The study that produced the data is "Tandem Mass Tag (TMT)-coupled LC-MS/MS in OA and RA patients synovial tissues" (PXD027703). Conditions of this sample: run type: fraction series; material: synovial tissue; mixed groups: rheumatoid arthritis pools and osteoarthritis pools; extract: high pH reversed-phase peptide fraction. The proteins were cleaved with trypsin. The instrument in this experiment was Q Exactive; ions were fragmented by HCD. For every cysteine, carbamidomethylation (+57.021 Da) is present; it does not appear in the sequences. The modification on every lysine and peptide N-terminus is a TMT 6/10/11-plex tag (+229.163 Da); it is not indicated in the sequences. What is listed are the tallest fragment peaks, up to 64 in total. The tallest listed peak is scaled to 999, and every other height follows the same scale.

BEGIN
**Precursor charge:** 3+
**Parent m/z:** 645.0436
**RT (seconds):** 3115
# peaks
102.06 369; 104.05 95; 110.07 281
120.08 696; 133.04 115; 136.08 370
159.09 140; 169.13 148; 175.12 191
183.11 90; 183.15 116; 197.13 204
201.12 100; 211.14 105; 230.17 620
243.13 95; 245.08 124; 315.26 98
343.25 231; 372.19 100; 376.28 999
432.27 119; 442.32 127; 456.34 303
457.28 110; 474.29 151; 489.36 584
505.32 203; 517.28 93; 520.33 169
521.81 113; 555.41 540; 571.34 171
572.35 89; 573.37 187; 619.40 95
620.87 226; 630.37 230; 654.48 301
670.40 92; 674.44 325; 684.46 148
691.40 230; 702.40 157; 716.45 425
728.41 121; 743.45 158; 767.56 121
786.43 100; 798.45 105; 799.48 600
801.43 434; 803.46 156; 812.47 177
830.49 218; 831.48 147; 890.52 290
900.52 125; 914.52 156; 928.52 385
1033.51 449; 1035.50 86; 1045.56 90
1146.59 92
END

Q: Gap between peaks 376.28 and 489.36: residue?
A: The difference is 113.08, which corresponds to leucine or isoleucine (L/I), residue mass 113.08.

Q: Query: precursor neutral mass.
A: 1932.109 Da, obtained as 3 × (m/z − 1.00728).

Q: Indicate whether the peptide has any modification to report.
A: No modification to report.

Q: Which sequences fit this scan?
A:
1. LMVEESDLLGQLK	99%

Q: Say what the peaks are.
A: 376.28 = y1, 230.17 = tag ion, 489.36 = y2, 1033.51 = b7, 102.06 = immonium E, 674.44 = y4, 343.25 = b1, 573.37 = b3, 702.40 = b4, 474.29 = b2, 315.26 = a1, 104.05 = immonium M, 1146.59 = b8

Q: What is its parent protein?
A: Gamma-tubulin complex component 4 (TUBGCP4, Q9UGJ1), residues 343 to 355.

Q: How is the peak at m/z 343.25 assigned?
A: m/z 343.25 is labelled b1, which refers to the first residue (L), charge 1+.

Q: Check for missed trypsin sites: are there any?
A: It has none.